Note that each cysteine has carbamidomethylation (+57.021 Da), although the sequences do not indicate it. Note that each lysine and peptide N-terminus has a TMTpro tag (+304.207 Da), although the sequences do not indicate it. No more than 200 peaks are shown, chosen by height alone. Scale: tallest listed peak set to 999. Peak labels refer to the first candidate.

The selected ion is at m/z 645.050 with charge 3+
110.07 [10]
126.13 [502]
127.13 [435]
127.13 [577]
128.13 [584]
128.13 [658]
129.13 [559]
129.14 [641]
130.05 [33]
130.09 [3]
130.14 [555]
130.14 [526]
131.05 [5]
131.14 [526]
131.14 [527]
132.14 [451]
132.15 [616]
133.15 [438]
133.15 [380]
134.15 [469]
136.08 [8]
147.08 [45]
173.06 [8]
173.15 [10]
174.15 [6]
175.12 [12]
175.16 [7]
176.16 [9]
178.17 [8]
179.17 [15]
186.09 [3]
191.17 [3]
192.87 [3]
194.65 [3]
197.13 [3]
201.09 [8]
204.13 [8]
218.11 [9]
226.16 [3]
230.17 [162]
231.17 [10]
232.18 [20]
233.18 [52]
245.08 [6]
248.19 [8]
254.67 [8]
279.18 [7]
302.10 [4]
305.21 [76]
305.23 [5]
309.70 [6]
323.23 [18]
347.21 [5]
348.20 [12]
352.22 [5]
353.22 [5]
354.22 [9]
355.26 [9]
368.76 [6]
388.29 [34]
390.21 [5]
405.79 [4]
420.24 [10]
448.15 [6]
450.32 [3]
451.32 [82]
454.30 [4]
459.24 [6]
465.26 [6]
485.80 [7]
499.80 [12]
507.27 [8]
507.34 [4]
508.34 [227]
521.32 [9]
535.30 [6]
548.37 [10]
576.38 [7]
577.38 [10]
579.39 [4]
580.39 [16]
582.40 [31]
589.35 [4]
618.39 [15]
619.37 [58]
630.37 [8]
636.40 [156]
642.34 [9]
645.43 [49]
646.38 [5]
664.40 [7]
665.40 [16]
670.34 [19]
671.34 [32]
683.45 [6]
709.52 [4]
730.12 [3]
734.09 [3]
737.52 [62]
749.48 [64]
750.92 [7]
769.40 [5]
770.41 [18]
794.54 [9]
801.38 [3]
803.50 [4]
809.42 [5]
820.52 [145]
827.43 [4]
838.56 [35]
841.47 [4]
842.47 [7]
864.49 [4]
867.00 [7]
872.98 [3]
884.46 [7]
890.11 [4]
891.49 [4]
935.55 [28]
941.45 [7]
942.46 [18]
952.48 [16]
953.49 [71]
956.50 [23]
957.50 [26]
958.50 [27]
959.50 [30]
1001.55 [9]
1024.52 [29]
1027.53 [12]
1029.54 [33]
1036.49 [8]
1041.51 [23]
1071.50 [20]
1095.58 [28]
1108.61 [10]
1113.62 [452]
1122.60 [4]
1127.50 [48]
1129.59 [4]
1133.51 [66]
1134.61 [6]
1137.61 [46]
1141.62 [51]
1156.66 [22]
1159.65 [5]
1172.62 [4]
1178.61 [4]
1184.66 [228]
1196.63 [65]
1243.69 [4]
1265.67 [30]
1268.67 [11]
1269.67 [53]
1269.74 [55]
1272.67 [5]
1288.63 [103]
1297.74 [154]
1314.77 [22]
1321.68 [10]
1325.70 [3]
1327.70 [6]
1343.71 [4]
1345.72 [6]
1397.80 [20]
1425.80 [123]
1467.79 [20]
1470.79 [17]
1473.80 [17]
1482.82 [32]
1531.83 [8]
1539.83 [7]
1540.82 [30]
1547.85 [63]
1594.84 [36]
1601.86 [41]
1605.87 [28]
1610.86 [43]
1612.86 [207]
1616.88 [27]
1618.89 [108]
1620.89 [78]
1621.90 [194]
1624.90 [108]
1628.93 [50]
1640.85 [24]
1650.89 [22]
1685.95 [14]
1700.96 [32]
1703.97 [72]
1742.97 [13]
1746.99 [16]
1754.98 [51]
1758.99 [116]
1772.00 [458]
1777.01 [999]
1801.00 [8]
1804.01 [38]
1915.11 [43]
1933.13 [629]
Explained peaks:
451.32,y1
226.16,y1(2+)
508.34,y2
254.67,y2(2+)
636.40,y3
749.48,y4
820.52,y5
935.55,y6
1095.58,y7
1196.63,y8
737.52,b1
838.56,b2
499.80,b3(2+)
1113.62,b4
1184.66,b5
1297.74,b6
1425.80,b7
1482.82,b8
618.39,y3-18
619.37,y3-17
803.50,y5-17
1178.61,y8-18
709.52,a1
1156.66,a5
1269.74,a6
1397.80,a7
1933.13,parent
448.15,int(TCDA)
305.21,cleaved tag
126.13,reporter ion
127.13,reporter ion
127.13,reporter ion
128.13,reporter ion
128.13,reporter ion
129.13,reporter ion
129.14,reporter ion
130.14,reporter ion
130.14,reporter ion
131.14,reporter ion
131.14,reporter ion
132.14,reporter ion
132.15,reporter ion
133.15,reporter ion
133.15,reporter ion
134.15,reporter ion
Match: KTCDALQGK 99%
PTMs: only the fixed ones | Formula: C65[13C]21H148N16[15N]6O24S | Calculated monoisotopic mass: 1932.1284 Da | Intensity explained: 70% | Bond coverage: 8 of 8 | Protein: NAD(P) transhydrogenase, mitochondrial (LOC103052898, A0A9F2NHG5) | Protein positions: 1067-1075 | Protein's organism: Python bivittatus

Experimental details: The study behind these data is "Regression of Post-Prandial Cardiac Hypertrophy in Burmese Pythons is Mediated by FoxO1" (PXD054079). Taxon: Python bivittatus. Recorded for this sample: material: heart ventricle tissue; mixed: pooled feeding timepoints (TMT multiplex). Peptides were generated by digestion with trypsin. What were the spectra measured on? Q Exactive HF-X. Fragment m/z values are singly charged equivalents where a charge could be assigned, and as recorded otherwise.